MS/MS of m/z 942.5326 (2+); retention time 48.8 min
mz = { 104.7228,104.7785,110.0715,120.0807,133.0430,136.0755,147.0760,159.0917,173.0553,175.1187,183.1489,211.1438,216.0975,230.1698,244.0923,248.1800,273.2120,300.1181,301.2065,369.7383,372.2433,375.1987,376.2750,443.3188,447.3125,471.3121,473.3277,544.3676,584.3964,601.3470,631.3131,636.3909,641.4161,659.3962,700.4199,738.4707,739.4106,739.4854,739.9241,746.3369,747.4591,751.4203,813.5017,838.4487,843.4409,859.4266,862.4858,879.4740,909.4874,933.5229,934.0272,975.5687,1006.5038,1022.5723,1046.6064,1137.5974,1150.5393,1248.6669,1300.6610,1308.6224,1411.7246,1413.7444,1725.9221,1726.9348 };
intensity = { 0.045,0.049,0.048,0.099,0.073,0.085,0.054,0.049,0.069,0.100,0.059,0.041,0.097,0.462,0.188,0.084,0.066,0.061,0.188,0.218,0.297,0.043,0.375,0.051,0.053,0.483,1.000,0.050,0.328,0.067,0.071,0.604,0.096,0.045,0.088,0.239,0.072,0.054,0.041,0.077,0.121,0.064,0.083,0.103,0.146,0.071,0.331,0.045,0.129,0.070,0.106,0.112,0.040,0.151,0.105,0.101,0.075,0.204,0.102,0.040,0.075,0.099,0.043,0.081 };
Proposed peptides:
1) [+229.1629]-AAVLYDIASDYPK[+229.1629] [very high]
Calculated mass: 1883.0446 Da
Precursor mass error: +3.2 ppm
Bond coverage: 12 of 12
Source protein: ABC transporter substrate-binding protein (DQK91_13695, A0A6P1ZF97)
Position in protein: 166-178
Measured neutral mass: 1883.051 Da
Residues whose order the peaks leave open: none
Fragment matches: immonium Y (136.0755); tag ion (230.1698); a1 (273.2120); b1 (301.2065); b2 (372.2433); y1 (376.2750); a3 (443.3188); b3 (471.3121); y2 (473.3277); b4 (584.3964); y3 (636.3909); b5 (747.4591); y4 (751.4203); y5 (838.4487); b6 (862.4858); y6 (909.4874); precursor-H2O²⁺ (933.5229); precursor-H2O²⁺ M+1 (934.0272); b7 (975.5687); y7 (1022.5723); b8 (1046.6064); y8 (1137.5974); b10 (1248.6669); y9 (1300.6610); b11 (1411.7246); y10 (1413.7444)

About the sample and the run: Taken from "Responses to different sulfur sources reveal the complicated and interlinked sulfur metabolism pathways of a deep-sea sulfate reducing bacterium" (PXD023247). Sample species: Oceanidesulfovibrio marinus. Recorded for this sample: run type: fraction series; strain: CS1; material: cells. Cleavage enzyme: trypsin. Fragmentation: HCD; instrument: Q Exactive Plus.